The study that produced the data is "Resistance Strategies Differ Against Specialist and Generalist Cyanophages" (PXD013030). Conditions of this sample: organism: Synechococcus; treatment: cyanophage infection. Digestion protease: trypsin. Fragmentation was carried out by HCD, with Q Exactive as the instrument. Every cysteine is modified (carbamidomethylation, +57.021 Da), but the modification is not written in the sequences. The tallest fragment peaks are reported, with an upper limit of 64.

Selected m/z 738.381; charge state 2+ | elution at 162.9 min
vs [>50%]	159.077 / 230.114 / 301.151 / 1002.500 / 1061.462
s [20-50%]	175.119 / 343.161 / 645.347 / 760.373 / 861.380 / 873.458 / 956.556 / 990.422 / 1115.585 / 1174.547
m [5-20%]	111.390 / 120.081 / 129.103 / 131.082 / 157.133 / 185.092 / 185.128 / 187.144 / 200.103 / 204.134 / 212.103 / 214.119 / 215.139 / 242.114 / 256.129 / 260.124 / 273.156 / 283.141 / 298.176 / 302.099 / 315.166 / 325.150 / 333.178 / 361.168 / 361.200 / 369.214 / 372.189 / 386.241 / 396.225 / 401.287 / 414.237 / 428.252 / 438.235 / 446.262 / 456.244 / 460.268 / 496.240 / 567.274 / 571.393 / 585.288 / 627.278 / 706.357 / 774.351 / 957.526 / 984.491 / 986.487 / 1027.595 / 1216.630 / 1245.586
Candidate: TGTTIELDGQVWR
Match confidence: near certain
Formula: C64H102N18O22
Intensity explained: 40%
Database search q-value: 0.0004
Measured neutral mass: 1474.747 Da
Assigned peaks: 131.082 [a2] | 159.077 [b2] | 175.119 [y1] | 242.114 [b3-H2O] | 260.124 [b3] | 333.178 [a4] | 343.161 [b4-H2O] | 361.168 [b4] | 361.200 [y2] | 456.244 [b5-H2O] | 460.268 [y3] | 585.288 [b6-H2O] | 645.347 [y5] | 760.373 [y6] | 873.458 [y7] | 984.491 [y8-H2O] | 1002.500 [y8] | 1115.585 [y9] | 1216.630 [y10]